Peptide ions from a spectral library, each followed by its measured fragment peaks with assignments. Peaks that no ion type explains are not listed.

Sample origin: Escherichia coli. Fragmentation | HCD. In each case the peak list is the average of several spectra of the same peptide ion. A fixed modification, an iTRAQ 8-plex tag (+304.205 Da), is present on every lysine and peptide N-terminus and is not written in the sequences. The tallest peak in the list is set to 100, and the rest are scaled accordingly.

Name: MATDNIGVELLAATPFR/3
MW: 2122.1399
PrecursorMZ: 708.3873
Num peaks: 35
102.056 37 imm(E)
104.054 15 imm(M)
129.104 43 internal GV-CO
157.099 34 internal GV
158.092 12 y1-NH3
175.121 53 y1
185.130 11 internal LA
201.126 11 internal VE-CO
215.141 19 internal EL-CO
217.135 16 internal PF-CO
228.136 10 internal NI
229.120 22 internal VE
243.136 14 internal EL
245.131 13 internal PF
286.141 16 internal GVE
305.164 11 y2-NH3
305.211 25 cleaved tag
402.217 47 y3-NH3
419.250 32 y3
436.254 53 b1
507.292 31 b2
520.294 38 y4
591.331 54 y5
608.340 11 b3
662.369 100 y6
723.369 38 b4
775.454 54 y7
837.413 98 b5
888.540 24 y8
950.500 32 b6
1007.520 82 b7
1017.581 26 y9
1106.590 14 b8
1173.672 19 y11
1235.633 30 b9
How sure: very strong

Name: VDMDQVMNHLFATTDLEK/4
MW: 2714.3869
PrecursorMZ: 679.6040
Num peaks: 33
101.072 8 imm(Q)
102.056 21 imm(E)
104.054 19 imm(M)
110.072 75 imm(H)
201.125 19 internal DL-CO
215.141 8 internal LE-CO
217.083 8 internal TD
224.116 5 internal NH-CO
229.120 8 internal DL
243.135 7 internal LE
252.111 7 internal NH
305.212 20 cleaved tag
383.151 7 internal MNH
404.281 25 b1
451.319 100 y1
452.329 15 y1 isotope
519.309 30 b2
562.353 17 y2-H2O
580.362 50 y2
650.351 9 b3
687.829 34 b9 2+
693.448 9 y3
735.861 5 b10-NH3 2+
744.373 22 b10 2+
765.379 18 b4
808.480 7 y4
817.907 15 b11 2+
853.427 11 b12 2+
893.435 21 b5
992.503 14 b6
1011.992 6 b15 2+
1123.543 7 b7
1237.594 19 b8
How sure: very strong

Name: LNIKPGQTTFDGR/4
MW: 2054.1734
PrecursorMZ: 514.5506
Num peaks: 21
101.072 25 imm(Q)
158.093 13 y1-NH3
175.120 32 y1
232.142 74 y2
283.142 20 internal PGQ
305.211 54 cleaved tag
347.169 10 y3
390.301 7 a1
418.296 62 b1
489.739 6 y9 2+
494.240 13 y4
504.344 8 a2
532.340 100 b2
539.366 40 b4 2+
595.287 14 y5
617.428 6 a3
645.426 14 b3
696.334 19 y6
881.416 18 y8
960.456 8 y9-H2O
978.471 39 y9
How sure: very strong

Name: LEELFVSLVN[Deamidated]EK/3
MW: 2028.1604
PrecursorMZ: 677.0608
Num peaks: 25
102.056 20 imm(E)
169.098 9 internal VS-H2O
173.129 15 internal SL-CO
187.109 7 internal VS
201.125 12 internal SL
259.094 27 internal EE
305.210 18 cleaved tag
316.167 23 internal FVS-H2O
334.179 4 internal FVS
418.295 35 b1
451.317 50 y1
547.339 21 b2
562.347 10 y2-H2O
580.359 31 y2
648.386 5 a3
695.388 74 y3
761.470 8 a4
789.465 100 b4
794.454 33 y4
908.541 9 a5
936.536 56 b5
994.573 7 y6
1035.599 13 b6
1104.628 33 b7-H2O
1122.637 9 b7
How sure: very strong

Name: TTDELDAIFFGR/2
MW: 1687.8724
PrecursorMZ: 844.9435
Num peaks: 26
102.056 8 imm(E)
158.093 15 y1-NH3
175.120 47 y1
215.116 11 y2-NH3
232.141 15 y2
305.211 14 cleaved tag
362.184 15 y3-NH3
379.211 15 y3
406.259 20 b1
509.254 9 y4-NH3
526.279 21 y4
622.336 28 b3
639.365 9 y5
710.403 100 y6
751.375 13 b4
825.427 17 y7
835.942 19 parent-H2O 2+
864.458 6 b5
938.512 18 y8
979.489 27 b6
1049.540 6 y9-H2O
1050.527 24 b7
1067.558 34 y9
1163.610 12 b8
1182.583 16 y10
1283.636 31 y11
How sure: very strong